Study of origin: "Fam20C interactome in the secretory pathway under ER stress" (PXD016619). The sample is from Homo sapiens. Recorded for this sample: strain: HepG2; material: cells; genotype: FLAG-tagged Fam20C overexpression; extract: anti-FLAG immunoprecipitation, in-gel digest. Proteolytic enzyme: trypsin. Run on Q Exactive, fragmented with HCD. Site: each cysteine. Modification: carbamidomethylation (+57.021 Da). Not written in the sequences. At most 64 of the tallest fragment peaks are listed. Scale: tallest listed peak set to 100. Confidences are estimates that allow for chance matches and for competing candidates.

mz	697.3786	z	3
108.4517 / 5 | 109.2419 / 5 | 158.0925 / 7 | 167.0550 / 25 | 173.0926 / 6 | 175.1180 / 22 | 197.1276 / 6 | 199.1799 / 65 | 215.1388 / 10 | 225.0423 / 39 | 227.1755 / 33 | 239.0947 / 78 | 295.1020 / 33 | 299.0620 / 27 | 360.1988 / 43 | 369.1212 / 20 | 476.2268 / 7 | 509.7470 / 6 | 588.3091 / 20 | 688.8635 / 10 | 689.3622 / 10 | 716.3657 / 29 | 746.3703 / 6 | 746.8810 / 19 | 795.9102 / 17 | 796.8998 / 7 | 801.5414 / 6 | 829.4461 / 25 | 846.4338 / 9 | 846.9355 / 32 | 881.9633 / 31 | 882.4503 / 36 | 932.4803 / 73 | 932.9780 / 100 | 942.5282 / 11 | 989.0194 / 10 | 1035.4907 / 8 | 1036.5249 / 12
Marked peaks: {"175.12": "y1 +R", "360.20": "y3 +NA", "588.31": "y5 +ID", "716.37": "y6 +Q", "829.45": "y7 +L", "942.53": "y8 +L", "746.37": "y13²⁺", "795.91": "y14²⁺ +V", "846.43": "y15²⁺ +T", "881.96": "y16²⁺ +A", "932.48": "y17²⁺ +T", "989.02": "y18²⁺ +L", "227.18": "b2 +IL", "1035.49": "b10", "158.09": "y1-NH3", "199.18": "a2", "173.09": "TA internal", "197.13": "LT-H2O internal", "215.14": "LT internal", "932.98": "y17²⁺ iso1"}
Best hit: ILTATVDNANILLQIDNAR with a sodium ion in place of a proton (+21.982 Da) (unlocalised)
Confidence: 90%
Other possibilities: none
Source protein: Keratin, type I cytoskeletal 17 (KRT17, Q04695); Location: 145-163